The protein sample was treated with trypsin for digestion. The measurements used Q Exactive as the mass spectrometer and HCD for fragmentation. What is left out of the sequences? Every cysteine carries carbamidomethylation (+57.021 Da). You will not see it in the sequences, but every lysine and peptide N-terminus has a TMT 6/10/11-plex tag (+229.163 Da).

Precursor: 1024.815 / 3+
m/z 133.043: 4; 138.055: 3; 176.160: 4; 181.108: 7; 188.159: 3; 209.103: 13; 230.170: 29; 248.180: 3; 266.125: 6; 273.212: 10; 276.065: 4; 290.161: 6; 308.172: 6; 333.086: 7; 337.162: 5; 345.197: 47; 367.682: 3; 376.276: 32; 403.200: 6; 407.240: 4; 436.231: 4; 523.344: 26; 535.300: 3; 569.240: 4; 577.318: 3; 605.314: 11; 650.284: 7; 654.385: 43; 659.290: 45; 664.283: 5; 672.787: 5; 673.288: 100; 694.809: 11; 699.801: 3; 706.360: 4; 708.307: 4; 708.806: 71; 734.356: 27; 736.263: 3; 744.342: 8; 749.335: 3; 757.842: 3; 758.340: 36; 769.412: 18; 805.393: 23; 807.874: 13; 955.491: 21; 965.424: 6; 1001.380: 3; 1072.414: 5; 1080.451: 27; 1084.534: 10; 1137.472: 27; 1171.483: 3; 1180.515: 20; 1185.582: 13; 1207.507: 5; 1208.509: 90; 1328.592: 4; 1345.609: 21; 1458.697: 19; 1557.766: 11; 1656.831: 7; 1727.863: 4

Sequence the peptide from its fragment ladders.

The precursor has m/z 1024.815 and charge 3+, which gives a neutral mass of 3071.423 Da.

y series | from C-terminus | start H2O + H+ (19.018):
y1 376.276: +357.258 = K(+229.16)
y2 523.344: +147.068 = F
y3 654.385: +131.041 = M
y4 769.412: +115.027 = D
y5 955.491: +186.079 = W
y6 1084.534: +129.043 = E
y7 1185.582: +101.048 = T
y8 1345.609: +160.027 = C(+57.02)
y9 1458.697: +113.088 = L/I
y10 1557.766: +99.069 = V
y11 1656.831: +99.065 = V
y12 1727.863: +71.032 = A
Whole peptide (MH+) minus the last y ion: 1344.57 = an unassigned stretch

The b ions, taken from the N-terminus, build up from a proton (1.007):
b1 345.197: +344.190 = D with the terminal +229.16
b3 605.314: +260.117 = possibly L/I + M(+15.99), or P + Y (order not shown)
b4 734.356: +129.042 = E
b5 805.393: +71.037 = A
b6 965.424: +160.031 = C(+57.02)
b7 1080.451: +115.027 = D
b8 1137.472: +57.021 = G
b9 1208.509: +71.037 = A

b 1208.509 plus y 1727.863 differs from the neutral mass plus two protons by 137.07 = H

Result: D<260.117>EACDGAHAVVLCTEWDMFK, incomplete where a mass is shown. L stands for leucine or isoleucine, which have the same mass.

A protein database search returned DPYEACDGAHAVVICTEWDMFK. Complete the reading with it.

The gap of 260.117 is PY, calculated 260.116.
The peptide's calculated mass is 3071.423 Da.

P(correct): 99%
Fragment annotation:
  133.04 imm C(cam)
  181.11 AH-CO internal
  209.10 AH internal
  230.17 whole tag
  266.13 GAH internal
  276.07 CD internal
  308.17 HAV internal
  333.09 CDG internal
  337.16 GAHA internal
  345.20 b1
  376.28 y1
  407.24 HAVV internal
  523.34 y2
  577.32 a3
  605.31 b3
  654.39 y3
  664.28 b10-H2O(2+)
  673.29 b10(2+)
  699.80 b11-H2O(2+)
  706.36 a4
  708.81 b11(2+)
  734.36 b4
  736.26 PYEACD internal
  749.34 b12-H2O(2+)
  758.34 b12(2+)
  769.41 y4
  805.39 b5
  807.87 b13(2+)
  955.49 y5
  965.42 b6
  1080.45 b7
  1084.53 y6
  1137.47 b8
  1180.52 a9
  1185.58 y7
  1208.51 b9
  1328.59 y8-NH3
  1345.61 y8
  1458.70 y9
  1557.77 y10
  1656.83 y11
  1727.86 y12